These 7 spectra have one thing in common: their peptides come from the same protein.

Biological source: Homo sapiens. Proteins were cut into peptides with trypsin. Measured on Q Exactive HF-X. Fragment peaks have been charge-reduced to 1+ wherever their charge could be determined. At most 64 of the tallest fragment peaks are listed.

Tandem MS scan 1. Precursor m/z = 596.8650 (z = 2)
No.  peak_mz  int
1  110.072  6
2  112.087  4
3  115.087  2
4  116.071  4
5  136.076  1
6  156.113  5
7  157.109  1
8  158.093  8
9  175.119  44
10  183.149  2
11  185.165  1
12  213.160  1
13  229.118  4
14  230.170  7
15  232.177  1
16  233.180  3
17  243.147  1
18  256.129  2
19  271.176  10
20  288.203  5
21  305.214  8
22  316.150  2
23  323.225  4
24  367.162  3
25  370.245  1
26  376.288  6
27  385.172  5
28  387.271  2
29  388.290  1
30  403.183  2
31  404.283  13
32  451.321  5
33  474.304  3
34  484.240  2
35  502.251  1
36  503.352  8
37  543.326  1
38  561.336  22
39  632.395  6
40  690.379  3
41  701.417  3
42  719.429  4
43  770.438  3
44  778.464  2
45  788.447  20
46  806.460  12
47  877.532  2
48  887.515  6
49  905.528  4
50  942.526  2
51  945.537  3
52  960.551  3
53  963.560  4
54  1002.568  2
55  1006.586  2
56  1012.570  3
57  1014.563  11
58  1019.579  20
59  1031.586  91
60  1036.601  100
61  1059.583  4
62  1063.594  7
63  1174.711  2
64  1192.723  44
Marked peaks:
175.119,y1
288.203,y2
387.271,y3
474.304,y4
561.336,y5
690.379,y6
404.283,b1
503.352,b2
632.395,b3
719.429,b4
806.460,b5
905.528,b6
157.109,y1-H2O
158.093,y1-NH3
271.176,y2-NH3
370.245,y3-NH3
543.326,y5-H2O
701.417,b4-H2O
788.447,b5-H2O
887.515,b6-H2O
376.288,a1
778.464,a5
877.532,a6
1192.723,precursor
316.150,int VES
403.183,int VESS
112.087,R-NH3 immonium
305.214,cleaved tag
What it could be:
- [+304.2071]-VVESSVLR 0.99

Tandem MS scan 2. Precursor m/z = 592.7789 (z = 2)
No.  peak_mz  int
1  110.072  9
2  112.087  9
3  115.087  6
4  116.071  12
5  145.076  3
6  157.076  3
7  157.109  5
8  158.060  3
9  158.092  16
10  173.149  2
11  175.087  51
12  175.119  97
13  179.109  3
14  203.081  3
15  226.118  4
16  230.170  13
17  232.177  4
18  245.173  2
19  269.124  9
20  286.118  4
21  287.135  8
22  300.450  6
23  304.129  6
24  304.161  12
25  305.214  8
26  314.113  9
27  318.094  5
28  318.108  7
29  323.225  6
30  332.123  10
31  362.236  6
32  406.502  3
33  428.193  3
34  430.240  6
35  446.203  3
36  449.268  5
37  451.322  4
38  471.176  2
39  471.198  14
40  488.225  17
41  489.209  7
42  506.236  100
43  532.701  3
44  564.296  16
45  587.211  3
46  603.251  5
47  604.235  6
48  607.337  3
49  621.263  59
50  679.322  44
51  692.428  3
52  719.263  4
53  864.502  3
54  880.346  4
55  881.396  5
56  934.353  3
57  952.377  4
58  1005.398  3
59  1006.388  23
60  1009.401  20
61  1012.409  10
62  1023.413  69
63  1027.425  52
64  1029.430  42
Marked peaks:
175.119,y1
304.161,y2
506.236,y3
621.263,y4
362.236,b1
449.268,b2
564.296,b3
679.322,b4
881.396,b5
157.109,y1-H2O
158.092,y1-NH3
287.135,y2-NH3
488.225,y3-H2O
489.209,y3-NH3
603.251,y4-H2O
604.235,y4-NH3
719.263,y5-NH3
304.129,int W[+15.9949]E-CO
314.113,int W[+15.9949]E-H2O
318.094,int SDD
318.108,int DW[+15.9949]
332.123,int W[+15.9949]E
112.087,R-NH3 immonium
305.214,cleaved tag
What it could be:
- [+304.2071]-GSDDW[+15.9949]ER 0.90

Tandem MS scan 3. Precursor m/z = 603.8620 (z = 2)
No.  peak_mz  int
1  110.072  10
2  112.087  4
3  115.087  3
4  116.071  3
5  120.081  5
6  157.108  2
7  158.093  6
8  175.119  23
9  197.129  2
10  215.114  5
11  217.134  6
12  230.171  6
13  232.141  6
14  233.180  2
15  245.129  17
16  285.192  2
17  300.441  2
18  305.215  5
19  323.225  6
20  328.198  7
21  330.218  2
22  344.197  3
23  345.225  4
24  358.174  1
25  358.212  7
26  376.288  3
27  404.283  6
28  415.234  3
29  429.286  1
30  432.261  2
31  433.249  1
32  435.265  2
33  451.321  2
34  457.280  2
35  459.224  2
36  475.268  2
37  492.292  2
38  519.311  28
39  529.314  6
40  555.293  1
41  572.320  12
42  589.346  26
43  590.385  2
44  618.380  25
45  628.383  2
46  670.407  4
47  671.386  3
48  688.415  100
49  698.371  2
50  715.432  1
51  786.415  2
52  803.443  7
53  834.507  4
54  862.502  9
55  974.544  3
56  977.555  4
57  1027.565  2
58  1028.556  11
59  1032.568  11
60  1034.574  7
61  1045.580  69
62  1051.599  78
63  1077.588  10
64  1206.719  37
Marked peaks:
175.119,y1
232.141,y2
345.225,y3
492.292,y4
589.346,y5
688.415,y6
803.443,y7
404.283,b1
519.311,b2
618.380,b3
715.432,b4
862.502,b5
157.108,y1-H2O
158.093,y1-NH3
215.114,y2-NH3
328.198,y3-NH3
475.268,y4-NH3
572.320,y5-NH3
671.386,y6-NH3
786.415,y7-NH3
376.288,a1
590.385,a3
834.507,a5
1206.719,precursor
197.129,int VP
217.134,int PF-CO
245.129,int PF
344.197,int VPF
358.212,int PFI
415.234,int PFIG
457.280,int VPFI
459.224,int DVPF
112.087,R-NH3 immonium
120.081,F immonium
305.215,cleaved tag
What it could be:
- [+304.2071]-VDVPFIGR 0.99

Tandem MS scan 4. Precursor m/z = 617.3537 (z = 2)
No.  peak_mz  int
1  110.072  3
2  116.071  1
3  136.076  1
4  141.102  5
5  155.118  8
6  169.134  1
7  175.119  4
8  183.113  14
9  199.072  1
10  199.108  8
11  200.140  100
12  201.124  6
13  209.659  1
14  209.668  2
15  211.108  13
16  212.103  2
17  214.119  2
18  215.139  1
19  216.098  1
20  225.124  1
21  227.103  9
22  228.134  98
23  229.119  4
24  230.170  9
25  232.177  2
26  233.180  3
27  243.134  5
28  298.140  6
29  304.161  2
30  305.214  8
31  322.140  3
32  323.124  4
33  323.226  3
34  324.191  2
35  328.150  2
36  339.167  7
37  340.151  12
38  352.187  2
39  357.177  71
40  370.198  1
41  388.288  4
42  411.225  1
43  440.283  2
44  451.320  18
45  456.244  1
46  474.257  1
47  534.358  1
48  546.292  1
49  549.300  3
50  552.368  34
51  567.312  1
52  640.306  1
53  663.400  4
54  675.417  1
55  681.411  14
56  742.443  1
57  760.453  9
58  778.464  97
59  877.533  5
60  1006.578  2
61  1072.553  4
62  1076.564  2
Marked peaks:
451.320,y1
552.368,y2
681.411,y3
778.464,y4
877.533,y5
1006.578,y6
228.134,b2
357.177,b3
456.244,b4
534.358,y2-H2O
663.400,y3-H2O
760.453,y4-H2O
211.108,b2-NH3
339.167,b3-H2O
340.151,b3-NH3
200.140,a2
199.108,int PE-CO
201.124,int EV-CO
215.139,int IE-CO
225.124,int IE-H2O
227.103,int PE
229.119,int EV
243.134,int IE
328.150,int PET
305.214,cleaved tag
What it could be:
- NIEVPETK[+304.2071] 0.99

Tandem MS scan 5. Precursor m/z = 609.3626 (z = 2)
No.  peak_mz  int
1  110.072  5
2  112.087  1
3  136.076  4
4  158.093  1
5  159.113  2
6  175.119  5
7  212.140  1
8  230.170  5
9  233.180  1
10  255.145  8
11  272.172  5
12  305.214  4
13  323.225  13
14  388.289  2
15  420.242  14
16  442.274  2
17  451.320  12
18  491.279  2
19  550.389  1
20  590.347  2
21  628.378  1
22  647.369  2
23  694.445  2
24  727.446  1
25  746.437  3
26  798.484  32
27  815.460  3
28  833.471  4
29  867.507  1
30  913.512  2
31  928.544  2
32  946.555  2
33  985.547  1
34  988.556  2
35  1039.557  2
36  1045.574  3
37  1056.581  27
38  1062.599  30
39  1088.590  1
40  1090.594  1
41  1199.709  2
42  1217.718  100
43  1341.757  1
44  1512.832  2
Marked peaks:
175.119,y1
272.172,y2
628.378,y6
727.446,y7
798.484,y8
420.242,b1
491.279,b2
590.347,b3
647.369,b4
746.437,b5
833.471,b6
946.555,b7
158.093,y1-NH3
255.145,y2-NH3
815.460,b6-H2O
928.544,b7-H2O
1217.718,precursor
112.087,R-NH3 immonium
305.214,cleaved tag
What it could be:
- [+304.2071]-N[+0.9840]AVGVSLPR 0.99

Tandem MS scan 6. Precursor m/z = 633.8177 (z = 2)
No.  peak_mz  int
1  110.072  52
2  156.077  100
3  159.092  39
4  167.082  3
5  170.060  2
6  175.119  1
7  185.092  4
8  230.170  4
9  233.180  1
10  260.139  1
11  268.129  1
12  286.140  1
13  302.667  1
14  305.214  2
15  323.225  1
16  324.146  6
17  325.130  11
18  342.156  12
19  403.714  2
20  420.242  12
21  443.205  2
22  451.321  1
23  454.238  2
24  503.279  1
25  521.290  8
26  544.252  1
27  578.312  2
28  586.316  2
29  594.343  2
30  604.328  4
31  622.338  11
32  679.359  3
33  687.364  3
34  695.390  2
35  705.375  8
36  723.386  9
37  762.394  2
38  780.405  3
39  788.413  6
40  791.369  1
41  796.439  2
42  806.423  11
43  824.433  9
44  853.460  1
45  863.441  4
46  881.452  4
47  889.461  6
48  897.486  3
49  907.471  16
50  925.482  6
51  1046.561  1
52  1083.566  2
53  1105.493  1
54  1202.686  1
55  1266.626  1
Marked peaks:
156.077,y1
342.156,y2
443.205,y3
544.252,y4
420.242,b1
521.290,b2
622.338,b3
723.386,b4
824.433,b5
925.482,b6
324.146,y2-H2O
503.279,b2-H2O
604.328,b3-H2O
705.375,b4-H2O
806.423,b5-H2O
907.471,b6-H2O
594.343,a3
695.390,a4
796.439,a5
897.486,a6
1266.626,precursor
110.072,H immonium
159.092,W immonium
305.214,cleaved tag
What it could be:
- [+304.2071]-DTTTTTWH 0.99

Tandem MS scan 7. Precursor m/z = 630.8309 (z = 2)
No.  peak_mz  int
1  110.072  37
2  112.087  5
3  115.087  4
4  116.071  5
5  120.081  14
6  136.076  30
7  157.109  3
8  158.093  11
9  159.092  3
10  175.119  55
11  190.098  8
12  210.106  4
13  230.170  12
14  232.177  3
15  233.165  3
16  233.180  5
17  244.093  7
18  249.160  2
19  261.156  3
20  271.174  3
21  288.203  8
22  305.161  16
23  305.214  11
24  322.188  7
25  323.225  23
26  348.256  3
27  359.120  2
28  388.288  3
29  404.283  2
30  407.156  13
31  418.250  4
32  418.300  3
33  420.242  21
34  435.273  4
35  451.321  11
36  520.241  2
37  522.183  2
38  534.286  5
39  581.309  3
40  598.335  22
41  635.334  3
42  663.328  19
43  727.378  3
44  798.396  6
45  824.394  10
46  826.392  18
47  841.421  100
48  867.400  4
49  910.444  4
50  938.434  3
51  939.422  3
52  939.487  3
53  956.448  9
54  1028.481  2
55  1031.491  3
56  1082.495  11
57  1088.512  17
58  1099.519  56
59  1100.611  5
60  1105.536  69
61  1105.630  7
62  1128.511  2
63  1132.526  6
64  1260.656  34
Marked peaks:
175.119,y1
322.188,y2
435.273,y3
598.335,y4
727.378,y5
841.421,y6
420.242,b1
534.286,b2
663.328,b3
826.392,b4
157.109,y1-H2O
158.093,y1-NH3
305.161,y2-NH3
418.250,y3-NH3
581.309,y4-NH3
824.394,y6-NH3
635.334,a3
798.396,a4
1260.656,precursor
244.093,int NE
407.156,int NEY
520.241,int NEYI
112.087,R-NH3 immonium
120.081,F immonium
136.076,Y immonium
305.214,cleaved tag
What it could be:
- [+304.2071]-N[+0.9840]NEYIFR 0.99

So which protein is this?
Titin (TTN, Q8WZ42).